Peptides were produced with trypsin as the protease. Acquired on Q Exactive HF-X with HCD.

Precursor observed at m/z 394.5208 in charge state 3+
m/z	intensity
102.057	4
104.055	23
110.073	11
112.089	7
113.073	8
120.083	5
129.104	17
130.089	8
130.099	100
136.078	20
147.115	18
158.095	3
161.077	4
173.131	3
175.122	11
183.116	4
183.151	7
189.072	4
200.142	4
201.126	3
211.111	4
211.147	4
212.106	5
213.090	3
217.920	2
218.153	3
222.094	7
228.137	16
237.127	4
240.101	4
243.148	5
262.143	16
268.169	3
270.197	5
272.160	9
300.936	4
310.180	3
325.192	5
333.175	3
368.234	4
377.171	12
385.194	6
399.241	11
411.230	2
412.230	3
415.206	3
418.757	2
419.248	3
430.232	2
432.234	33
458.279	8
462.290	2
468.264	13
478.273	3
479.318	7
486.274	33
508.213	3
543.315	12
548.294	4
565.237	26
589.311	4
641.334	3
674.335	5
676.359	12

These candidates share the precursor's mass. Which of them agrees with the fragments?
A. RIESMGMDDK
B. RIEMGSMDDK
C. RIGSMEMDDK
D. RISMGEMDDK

Choice A (RIESMGMDDK). Counting the matched b and y ions gives 9 for A, 7 for B, 6 for C and 6 for D.

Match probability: 0.99
Annotation: b4 486.274, y5 565.237, immonium M 104.055, y1 147.115, y1-H2O 129.104, y2 262.143, b4-H2O 468.264, y3 377.171, b3 399.241, a4 458.279, y1-NH3 130.089, immonium R-NH3 112.089, b2 270.197, b6 674.335, immonium E 102.057, y4 508.213